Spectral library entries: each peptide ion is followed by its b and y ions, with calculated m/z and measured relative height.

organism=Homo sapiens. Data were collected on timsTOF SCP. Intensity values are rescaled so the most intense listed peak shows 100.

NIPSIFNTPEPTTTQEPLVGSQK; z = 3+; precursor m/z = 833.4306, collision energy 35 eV
419.225	81	y(4)
728.430	100	y(7)
806.415	99	y(15)^2
856.939	18	y(16)^2
857.473	47	y(8)
887.462	43	b(8)
985.531	75	y(9)
1086.579	18	y(10)
1087.552	26	y(20)^2
1136.079	56	y(21)^2

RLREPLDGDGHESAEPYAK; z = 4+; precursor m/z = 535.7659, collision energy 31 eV
278.172	20	b(4)^2
326.698	26	b(5)^2
381.213	20	y(3)
383.193	39	y(7)^2
440.754	35	b(7)^2
478.266	31	y(4)
516.243	13	y(9)^2
526.778	100	b(9)^2
544.754	19	y(10)^2
555.289	73	b(10)^2
607.309	18	y(5)
623.818	31	b(11)^2
630.778	30	y(12)^2
678.346	30	y(6)
688.292	37	y(13)^2
688.339	35	b(12)^2
731.855	19	b(13)^2
765.378	25	y(7)
767.374	24	b(14)^2
831.895	20	b(15)^2
880.500	14	b(7)
894.420	18	y(8)
961.953	17	b(17)^2
1052.548	15	b(9)

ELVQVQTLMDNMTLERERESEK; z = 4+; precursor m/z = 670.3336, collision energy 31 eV
243.134	42	b(2)
342.202	80	b(3)
470.261	77	b(4)
648.331	35	y(5)
704.348	71	y(11)^2
761.370	58	y(12)^2
798.436	35	b(7)
818.883	80	y(13)^2
884.404	41	y(14)^2
940.946	66	y(15)^2
991.470	100	y(16)^2
1055.499	83	y(17)^2

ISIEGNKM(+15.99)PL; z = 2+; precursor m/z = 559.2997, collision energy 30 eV
376.190	56	y(3)
443.250	6	b(4)
500.271	100	b(5)
675.349	56	y(6)
742.409	61	b(7)
804.392	44	y(7)
917.476	67	y(8)

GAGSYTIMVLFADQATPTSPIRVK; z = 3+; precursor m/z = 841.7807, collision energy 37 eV
246.181	79	y(2)
273.119	68	b(4)
350.229	55	y(6)^2
402.282	36	y(3)
436.183	45	b(5)
449.279	85	y(8)^2
499.803	50	y(9)^2
537.230	83	b(6)
612.419	58	y(5)
650.314	57	b(7)
656.865	68	y(12)^2
692.383	65	y(13)^2
699.451	36	y(6)
765.917	100	y(14)^2
781.355	50	b(8)
800.499	40	y(7)
822.459	82	y(15)^2
871.994	94	y(16)^2
880.423	37	b(9)
897.552	39	y(8)
937.514	46	y(17)^2
993.507	54	b(10)
994.056	33	y(18)^2
998.599	30	y(9)
1044.580	65	y(19)^2
1126.111	70	y(20)^2
1169.627	64	y(21)^2
1197.695	32	y(11)
1198.138	37	y(22)^2
1383.759	45	y(13)

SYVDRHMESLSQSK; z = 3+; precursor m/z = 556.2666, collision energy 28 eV
234.145	22	y(2)
251.103	34	b(2)
362.203	22	y(3)
379.683	42	b(6)^2
445.203	34	b(7)^2
449.235	20	y(4)
455.221	29	y(8)^2
465.198	27	b(4)
509.724	36	b(8)^2
523.750	29	y(9)^2
553.240	30	b(9)^2
562.320	23	y(5)
601.801	30	y(10)^2
609.782	32	b(10)^2
621.299	20	b(5)
649.352	14	y(6)
653.298	40	b(11)^2
659.314	55	y(11)^2
708.849	100	y(12)^2
758.358	29	b(6)
760.844	7	b(13)^2
778.394	27	y(7)
790.380	20	y(13)^2
889.398	15	b(7)
909.435	7	y(8)
1046.494	14	y(9)

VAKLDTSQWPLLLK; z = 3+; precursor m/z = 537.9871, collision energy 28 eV
260.197	70	y(2)
299.208	77	b(3)
486.365	100	y(4)
515.272	80	b(9)^2
527.319	69	b(5)
583.418	89	y(5)
628.366	46	b(6)
715.398	92	b(7)
721.424	80	y(12)^2
756.943	91	y(13)^2
769.497	51	y(6)
843.457	52	b(8)
1029.536	52	b(9)
1126.589	42	b(10)

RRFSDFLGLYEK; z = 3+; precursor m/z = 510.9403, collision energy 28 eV
276.155	42	y(2)
331.672	64	b(5)^2
405.206	36	b(6)^2
439.219	41	y(3)
460.278	40	b(3)
461.748	38	b(7)^2
490.259	43	b(8)^2
546.801	72	b(9)^2
547.310	67	b(4)
609.324	48	y(5)
628.333	100	b(10)^2
662.337	32	b(5)
692.854	37	b(11)^2
722.408	28	y(6)
869.477	22	y(7)
979.511	30	b(8)
1092.595	18	b(9)

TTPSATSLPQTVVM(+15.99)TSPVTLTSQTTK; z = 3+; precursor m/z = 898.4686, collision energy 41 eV
538.303	100	y(10)^2
559.272	26	b(6)
564.299	38	y(5)
581.819	76	y(11)^2
646.304	42	b(7)
665.346	43	y(6)
755.395	31	y(14)^2
759.388	70	b(8)
778.430	25	y(7)
879.478	66	y(8)
968.009	50	y(18)^2
984.500	37	b(10)
1075.599	43	y(10)
1162.631	12	y(11)